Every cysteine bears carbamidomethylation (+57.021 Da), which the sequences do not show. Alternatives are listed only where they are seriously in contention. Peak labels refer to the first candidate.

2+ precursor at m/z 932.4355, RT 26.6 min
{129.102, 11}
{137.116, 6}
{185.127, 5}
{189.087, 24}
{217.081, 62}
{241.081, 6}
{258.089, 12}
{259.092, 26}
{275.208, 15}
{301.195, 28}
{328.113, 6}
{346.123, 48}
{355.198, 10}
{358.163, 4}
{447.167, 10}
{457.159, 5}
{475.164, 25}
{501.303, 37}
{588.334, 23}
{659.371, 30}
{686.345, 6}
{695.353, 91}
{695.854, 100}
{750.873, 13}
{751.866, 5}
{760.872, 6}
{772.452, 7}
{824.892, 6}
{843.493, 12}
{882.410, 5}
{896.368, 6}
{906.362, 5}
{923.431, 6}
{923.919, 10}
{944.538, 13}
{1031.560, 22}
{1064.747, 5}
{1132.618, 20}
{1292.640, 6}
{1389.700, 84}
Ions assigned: y1-18 (129.102) | internal AI (185.127) | a2 (189.087) | b2 (217.081) | internal EE-18 (241.081) | internal PC (258.089) | internal EE (259.092) | y2 (275.208) | b3-18 (328.113) | b3 (346.123) | internal PEK (355.198) | a4 (447.167) | b4-18 (457.159) | b4 (475.164) | y4 (501.303) | y5 (588.334) | y6 (659.371) | y13-18^2+ (686.345) | y13^2+ (695.353) | y13^2+ iso1 (695.854) | y14-18^2+ (750.873) | y7 (772.452) | y8 (843.493) | precursor-18^2+ (923.431) | precursor-17^2+ (923.919) | y9 (944.538) | y11 (1132.618) | y12 (1292.640) | y13 (1389.700)
Putative peptide: SEEEPCTSTAIASPEKK
Assignment confidence: confident
Close rivals: nothing close
Elemental formula: C76H126N20O32S | Precursor mass error: -0.2 ppm | Backbone bonds with an ion: 12 of 16 | Protein: Nucleolar protein 58 (NOP58, Q9Y2X3) | Protein positions: 502-518 | Taxon: Homo sapiens | Precursor neutral mass: 1862.856 Da | Order taken from the database: S1-E2, T7-S8, P14-E15

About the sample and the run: The biological material was derived from Homo sapiens. Experimental condition: extract: whole proteome; method: triplex SILAC (light/medium/heavy), basic reversed-phase fractionation, Q Exactive; silac mix: light lenalidomide 1 uM, medium lenalidomide 10 uM, heavy DMSO; fraction: 06. Fragmentation method: HCD.